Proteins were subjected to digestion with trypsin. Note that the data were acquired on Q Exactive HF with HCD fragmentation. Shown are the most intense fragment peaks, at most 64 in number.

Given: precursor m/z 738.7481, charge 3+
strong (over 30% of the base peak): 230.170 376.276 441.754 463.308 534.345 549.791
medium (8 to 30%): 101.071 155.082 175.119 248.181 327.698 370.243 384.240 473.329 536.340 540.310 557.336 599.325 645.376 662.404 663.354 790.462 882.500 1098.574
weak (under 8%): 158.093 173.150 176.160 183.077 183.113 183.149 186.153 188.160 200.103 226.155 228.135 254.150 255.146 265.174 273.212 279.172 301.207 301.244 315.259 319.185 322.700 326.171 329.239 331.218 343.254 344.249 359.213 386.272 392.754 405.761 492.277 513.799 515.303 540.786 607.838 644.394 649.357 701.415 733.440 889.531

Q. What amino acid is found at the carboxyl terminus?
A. Lysine (K).

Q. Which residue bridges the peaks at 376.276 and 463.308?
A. The step is 87.032; serine (S) has residue mass 87.032 and matches it.

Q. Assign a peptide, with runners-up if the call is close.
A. [TMT6plex]-RGNPLDTDVQVGAQASK[TMT6plex] (confidence 99%)

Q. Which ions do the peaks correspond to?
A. 101.071 (imm(Q)), 200.103 (int. AQ), 228.135 (int. VQ), 230.170 (tag ion), 279.172 (b3++), 319.185 (b4-NH3++), 322.700 (y4-H2O++), 326.171 (int. PLD), 327.698 (b4++), 376.276 (y1), 384.240 (b5++), 386.272 (b1), 441.754 (b6++), 463.308 (y2), 492.277 (b7++), 534.345 (y3), 540.310 (b3-NH3), 540.786 (b8-H2O++), 549.791 (b8++), 557.336 (b3), 599.325 (b9++), 607.838 (y10-NH3++), 644.394 (y4-H2O), 645.376 (y4-NH3), 662.404 (y4), 663.354 (b10++), 733.440 (y5), 790.462 (y6), 882.500 (b6), 889.531 (y7), 1098.574 (b8)

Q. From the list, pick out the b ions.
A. b1, b3, b4, b5, b6, b7, b8, b9 and b10.

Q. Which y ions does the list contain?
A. y1, y2, y3, y4, y5, y6 and y7.

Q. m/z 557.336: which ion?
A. m/z 557.336 is assigned as b3, that is, the first 3 residues (RGN), charge 1+.